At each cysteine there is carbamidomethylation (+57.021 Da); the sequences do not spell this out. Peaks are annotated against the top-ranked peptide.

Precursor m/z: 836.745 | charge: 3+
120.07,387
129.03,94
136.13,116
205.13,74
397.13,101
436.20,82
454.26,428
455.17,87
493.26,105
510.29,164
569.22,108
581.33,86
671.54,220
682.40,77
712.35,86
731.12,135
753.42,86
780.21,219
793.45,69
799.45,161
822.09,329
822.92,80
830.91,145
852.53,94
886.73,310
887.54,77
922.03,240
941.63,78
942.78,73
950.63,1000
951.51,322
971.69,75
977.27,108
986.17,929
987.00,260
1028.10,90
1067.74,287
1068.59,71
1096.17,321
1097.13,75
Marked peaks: 454.26 -> y4; 569.22 -> y5 +D; 682.40 -> y6 +I; 753.42 -> y7 +A; 852.53 -> y8 +V; 671.54 -> y12(2+); 793.45 -> y14(2+) +ED; 822.09 -> y15(2+) +G; 886.73 -> y16(2+) +E; 922.03 -> y17(2+) +A; 950.63 -> y18(2+) +G; 986.17 -> y19(2+) +A; 1067.74 -> y20(2+) +Y; 712.35 -> y20(3+); 1096.17 -> y21(2+) +G; 731.12 -> y21(3+); 780.21 -> y22(3+) +F; 799.45 -> y23(3+) +G; 1028.10 -> b20(2+); 129.03 -> y1-H2O; 436.20 -> y4-H2O; 941.63 -> y18-H2O(2+); 977.27 -> y19-H2O(2+); 510.29 -> a5; 581.33 -> a6; 830.91 -> precursor-H2O(3+); 120.07 -> F immonium; 136.13 -> Y immonium; 455.17 -> y4 isotope
Top candidate: LGFGYAGAEGEDRPHVVAIDYGSK
Reliability: 99%
Molecular formula: C112H166N30O36
Explained intensity: 83%
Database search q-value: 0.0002
Neutral mass: 2507.213 Da
Order taken from the database: E11-D12, R13-V16, Y21-K24

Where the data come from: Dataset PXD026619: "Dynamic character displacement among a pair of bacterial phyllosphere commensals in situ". Species listed for the study: Rhizobium sp. Leaf68 and Sphingomonas sp. Leaf257. Enzymatic digestion was performed using trypsin. Mass spectrometer: Orbitrap Fusion. Fragmentation method: HCD. Low-resolution MS/MS; allow 0.5 m/z on fragment masses.